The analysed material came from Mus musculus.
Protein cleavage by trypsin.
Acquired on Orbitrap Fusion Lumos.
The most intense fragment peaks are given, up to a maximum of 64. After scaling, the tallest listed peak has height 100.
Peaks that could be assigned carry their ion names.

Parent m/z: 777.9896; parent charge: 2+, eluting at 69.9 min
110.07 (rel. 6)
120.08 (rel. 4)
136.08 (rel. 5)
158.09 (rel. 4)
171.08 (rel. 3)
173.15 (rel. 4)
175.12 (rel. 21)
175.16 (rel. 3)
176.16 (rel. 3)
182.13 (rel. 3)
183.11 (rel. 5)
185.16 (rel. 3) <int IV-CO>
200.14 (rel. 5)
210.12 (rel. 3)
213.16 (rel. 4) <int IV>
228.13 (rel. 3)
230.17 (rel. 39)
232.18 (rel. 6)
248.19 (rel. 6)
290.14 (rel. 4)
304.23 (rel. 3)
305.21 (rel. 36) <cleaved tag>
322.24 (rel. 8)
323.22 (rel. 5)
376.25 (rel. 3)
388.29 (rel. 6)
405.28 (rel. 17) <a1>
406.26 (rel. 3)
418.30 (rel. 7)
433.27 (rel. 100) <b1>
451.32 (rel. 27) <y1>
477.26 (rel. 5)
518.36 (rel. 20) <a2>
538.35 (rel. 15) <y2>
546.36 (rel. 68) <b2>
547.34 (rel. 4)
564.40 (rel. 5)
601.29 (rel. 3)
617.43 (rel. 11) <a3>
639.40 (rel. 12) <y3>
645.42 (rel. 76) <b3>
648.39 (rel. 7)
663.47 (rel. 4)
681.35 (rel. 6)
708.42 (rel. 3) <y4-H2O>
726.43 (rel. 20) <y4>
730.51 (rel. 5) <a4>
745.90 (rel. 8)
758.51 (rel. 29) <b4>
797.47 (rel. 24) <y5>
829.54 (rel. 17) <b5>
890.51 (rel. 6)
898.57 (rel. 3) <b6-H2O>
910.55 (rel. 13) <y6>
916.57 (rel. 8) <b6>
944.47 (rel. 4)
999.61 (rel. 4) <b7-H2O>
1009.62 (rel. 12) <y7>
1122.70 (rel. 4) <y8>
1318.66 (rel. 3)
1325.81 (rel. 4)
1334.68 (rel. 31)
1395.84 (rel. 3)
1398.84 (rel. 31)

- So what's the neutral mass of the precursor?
  The m/z less the proton mass (1.00728), all multiplied by 2, is 1553.965 Da.

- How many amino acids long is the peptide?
  Number of residues: 9.

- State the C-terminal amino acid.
  K = lysine.

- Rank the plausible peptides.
  [+304.2071]-QIVIASTSK[+304.2071]
Reliability: confident

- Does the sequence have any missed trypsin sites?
  The peptide contains none.

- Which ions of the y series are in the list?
  y1, y2, y3, y4, y5, y6, y7 and y8.

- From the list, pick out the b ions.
  b1, b2, b3, b4, b5 and b6.

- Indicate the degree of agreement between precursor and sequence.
  The calculated value is m/z 777.9892, and the resulting error is +0.6 ppm.